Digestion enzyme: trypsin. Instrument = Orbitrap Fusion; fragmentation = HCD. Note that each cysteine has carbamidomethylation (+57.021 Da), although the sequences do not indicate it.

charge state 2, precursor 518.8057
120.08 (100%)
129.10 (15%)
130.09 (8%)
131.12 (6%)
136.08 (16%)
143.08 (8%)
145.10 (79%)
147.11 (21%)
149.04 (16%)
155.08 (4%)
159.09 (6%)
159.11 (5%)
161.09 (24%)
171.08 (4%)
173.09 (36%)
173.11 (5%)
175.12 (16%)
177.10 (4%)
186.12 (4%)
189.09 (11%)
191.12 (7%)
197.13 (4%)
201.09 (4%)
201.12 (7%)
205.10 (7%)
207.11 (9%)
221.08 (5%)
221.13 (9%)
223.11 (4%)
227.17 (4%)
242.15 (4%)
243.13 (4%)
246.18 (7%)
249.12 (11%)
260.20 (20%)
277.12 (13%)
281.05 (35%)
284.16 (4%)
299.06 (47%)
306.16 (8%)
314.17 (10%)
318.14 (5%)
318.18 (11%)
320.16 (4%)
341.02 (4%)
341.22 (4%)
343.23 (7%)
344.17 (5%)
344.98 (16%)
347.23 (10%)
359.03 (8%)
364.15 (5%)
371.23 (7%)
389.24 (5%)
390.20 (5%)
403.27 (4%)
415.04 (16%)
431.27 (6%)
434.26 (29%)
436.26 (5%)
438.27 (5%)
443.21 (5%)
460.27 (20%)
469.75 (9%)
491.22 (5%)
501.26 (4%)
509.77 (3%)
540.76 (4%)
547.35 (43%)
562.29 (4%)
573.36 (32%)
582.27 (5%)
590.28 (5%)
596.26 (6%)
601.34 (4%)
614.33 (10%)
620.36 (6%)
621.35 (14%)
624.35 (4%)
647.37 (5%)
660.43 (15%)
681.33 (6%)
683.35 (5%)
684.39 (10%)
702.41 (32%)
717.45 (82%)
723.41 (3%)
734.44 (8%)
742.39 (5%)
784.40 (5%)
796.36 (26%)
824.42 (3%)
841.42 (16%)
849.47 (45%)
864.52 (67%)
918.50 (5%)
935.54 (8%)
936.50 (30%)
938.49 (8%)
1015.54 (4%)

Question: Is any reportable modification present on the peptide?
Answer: The answer is no.

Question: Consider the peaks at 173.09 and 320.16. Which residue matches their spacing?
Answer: It works out to 147.07, which fits phenylalanine (F) (residue mass 147.07).

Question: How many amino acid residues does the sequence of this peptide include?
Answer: A total of 10 residues.

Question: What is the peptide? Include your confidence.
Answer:
* TAFGIISTVK - 99%

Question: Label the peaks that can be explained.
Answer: {"120.08": "Imm-F", "717.45": "y7", "145.10": "a2", "864.52": "y8", "547.35": "y5", "173.09": "b2", "434.26": "y4", "147.11": "y1", "129.10": "y1-H2O", "660.43": "y6", "318.18": "int FGI", "347.23": "y3", "130.09": "y1-NH3", "246.18": "y2", "371.23": "int GIIS", "431.27": "int FGII", "155.08": "b2-H2O", "320.16": "b3"}
Another precursor seems to contribute: TSFEIAELK (2+, m/z 519.28): b2 189.09, y2 260.20, y3 389.24, y4 460.27, y5 573.36, y6 702.41, y7 849.47, y8 936.50